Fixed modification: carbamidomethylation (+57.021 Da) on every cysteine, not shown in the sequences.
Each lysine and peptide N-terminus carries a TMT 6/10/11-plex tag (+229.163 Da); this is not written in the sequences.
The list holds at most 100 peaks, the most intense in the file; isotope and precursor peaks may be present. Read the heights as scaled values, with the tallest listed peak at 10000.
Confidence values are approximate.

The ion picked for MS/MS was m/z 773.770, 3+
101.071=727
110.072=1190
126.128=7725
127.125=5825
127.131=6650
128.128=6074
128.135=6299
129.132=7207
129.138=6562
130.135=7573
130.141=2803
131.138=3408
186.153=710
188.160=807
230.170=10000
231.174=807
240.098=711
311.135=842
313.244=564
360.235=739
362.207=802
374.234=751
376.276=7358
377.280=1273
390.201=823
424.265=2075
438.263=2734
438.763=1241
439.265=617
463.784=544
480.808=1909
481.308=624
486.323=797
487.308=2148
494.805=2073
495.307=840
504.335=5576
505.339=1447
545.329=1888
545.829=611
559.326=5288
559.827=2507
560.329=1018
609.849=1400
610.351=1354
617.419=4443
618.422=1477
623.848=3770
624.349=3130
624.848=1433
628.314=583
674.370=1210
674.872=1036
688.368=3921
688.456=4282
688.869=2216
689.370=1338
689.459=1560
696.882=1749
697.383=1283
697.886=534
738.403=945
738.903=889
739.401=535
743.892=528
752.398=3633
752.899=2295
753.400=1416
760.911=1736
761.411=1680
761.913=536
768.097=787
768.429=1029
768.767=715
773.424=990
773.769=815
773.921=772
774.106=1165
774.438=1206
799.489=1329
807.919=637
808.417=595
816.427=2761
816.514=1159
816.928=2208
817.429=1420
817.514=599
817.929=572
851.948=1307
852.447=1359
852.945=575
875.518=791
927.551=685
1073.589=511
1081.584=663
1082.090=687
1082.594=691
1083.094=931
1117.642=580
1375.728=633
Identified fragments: 101.071 Q immonium | 126.128 tag reporter | 127.125 tag reporter | 127.131 tag reporter | 128.128 tag reporter | 128.135 tag reporter | 129.132 tag reporter | 129.138 tag reporter | 130.135 tag reporter | 130.141 tag reporter | 131.138 tag reporter | 230.170 whole tag | 231.174 whole tag isotope | 362.207 a1 | 374.234 b2++ | 376.276 y1 | 377.280 y1 isotope | 390.201 b1 | 438.263 b3++ | 438.763 b3++ isotope | 439.265 b3++ 2nd isotope | 486.323 y2-H2O | 487.308 y2-NH3 | 494.805 b4++ | 495.307 b4++ isotope | 504.335 y2 | 505.339 y2 isotope | 559.326 b5++ | 559.827 b5++ isotope | 560.329 b5++ 2nd isotope | 617.419 y3 | 618.422 y3 isotope | 623.848 b6++ | 624.349 b6++ isotope | 624.848 b6++ 2nd isotope | 688.368 b7++ | 688.456 y4 | 688.869 b7++ isotope | 689.370 b7++ 2nd isotope | 689.459 y4 isotope | 752.398 b8++ | 752.899 b8++ isotope | 753.400 b8++ 2nd isotope | 768.097 precursor-NH3+++ | 768.429 precursor-NH3+++ isotope | 768.767 precursor-NH3+++ 2nd isotope | 773.769 precursor+++ | 774.106 precursor+++ isotope | 774.438 precursor+++ 2nd isotope | 799.489 y5-NH3 | 807.919 b9-NH3++ | 808.417 b9-NH3++ isotope | 816.427 b9++ | 816.514 y5 | 816.928 b9++ isotope | 817.429 b9++ 2nd isotope | 817.514 y5 isotope | 817.929 b9++ 3rd isotope | 851.948 b10++ | 852.447 b10++ isotope | 852.945 b10++ 2nd isotope | 875.518 b3 | 927.551 y6-NH3 | 1117.642 b5 | 1375.728 b7
Putative IDs:
#1 CKQLEEEQQALQK 99%
Mods: only the fixed ones
Molecular formula: C91[13C]12H174N23[15N]3O31S
Intensity explained: 83%
Bonds covered: 12 of 12
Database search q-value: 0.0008
Protein: Tropomyosin beta chain (Tpm2, P58774)
Organism: Mus musculus
Measured neutral mass: 2318.288 Da
Residues the ladder does not order: none

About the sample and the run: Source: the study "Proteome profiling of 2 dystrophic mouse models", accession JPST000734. Sample from Mus musculus. The protease used was trypsin. Run on Q Exactive, fragmented with HCD.